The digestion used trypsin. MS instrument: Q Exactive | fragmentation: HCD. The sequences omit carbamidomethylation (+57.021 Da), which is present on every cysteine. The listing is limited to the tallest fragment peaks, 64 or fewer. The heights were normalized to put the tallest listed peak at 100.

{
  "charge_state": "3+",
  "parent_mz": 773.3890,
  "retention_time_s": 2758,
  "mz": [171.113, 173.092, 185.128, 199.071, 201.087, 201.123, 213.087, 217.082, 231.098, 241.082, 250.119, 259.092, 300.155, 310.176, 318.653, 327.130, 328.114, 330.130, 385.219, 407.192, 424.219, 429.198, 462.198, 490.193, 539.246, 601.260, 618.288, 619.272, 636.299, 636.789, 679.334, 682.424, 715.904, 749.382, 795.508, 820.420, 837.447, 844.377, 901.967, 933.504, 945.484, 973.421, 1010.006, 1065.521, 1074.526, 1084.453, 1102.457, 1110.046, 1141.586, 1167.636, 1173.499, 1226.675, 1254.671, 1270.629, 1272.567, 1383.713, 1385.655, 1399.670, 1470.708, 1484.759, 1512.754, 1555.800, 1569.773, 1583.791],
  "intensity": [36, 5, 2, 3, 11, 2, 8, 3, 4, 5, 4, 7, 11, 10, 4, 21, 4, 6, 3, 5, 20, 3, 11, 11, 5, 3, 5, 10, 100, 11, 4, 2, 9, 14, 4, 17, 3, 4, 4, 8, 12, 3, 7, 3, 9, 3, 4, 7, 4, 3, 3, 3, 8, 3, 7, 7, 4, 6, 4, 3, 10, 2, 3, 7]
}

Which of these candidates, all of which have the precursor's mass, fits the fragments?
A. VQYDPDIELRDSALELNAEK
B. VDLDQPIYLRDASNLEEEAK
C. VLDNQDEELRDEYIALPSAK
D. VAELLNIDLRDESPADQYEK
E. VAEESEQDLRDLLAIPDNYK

E; VAEESEQDLRDLLAIPDNYK. b and y ions matched in the spectrum: 1 for A, 1 for B, 1 for C, 5 for D and 22 for E.

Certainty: firm, 99%
Labelled peaks: {"b2": 171.113, "int. AE-CO": 173.092, "int. LA": 185.128, "int. ES-H2O": 199.071, "int. AE": 201.087, "int. PD": 213.087, "int. ES": 217.082, "int. EE-CO": 231.098, "int. EE-H2O": 241.082, "int. EE": 259.092, "b3": 300.155, "y2": 310.176, "y5++": 318.653, "int. PDN": 327.130, "int. AEE": 330.130, "int. DLR": 385.219, "y3-NH3": 407.192, "y3": 424.219, "b4": 429.198, "int. PDNY": 490.193, "y4": 539.246, "y5-H2O": 618.288, "y5-NH3": 619.272, "y5": 636.299, "b11++": 636.789, "y12++": 715.904, "y6": 749.382, "y7": 820.420, "y14++": 837.447, "y15++": 901.967, "y8": 933.504, "y16++": 945.484, "y17++": 1010.006, "y18-H2O++": 1065.521, "y18++": 1074.526, "y19++": 1110.046, "b11": 1272.567, "b12": 1385.655, "b14": 1569.773}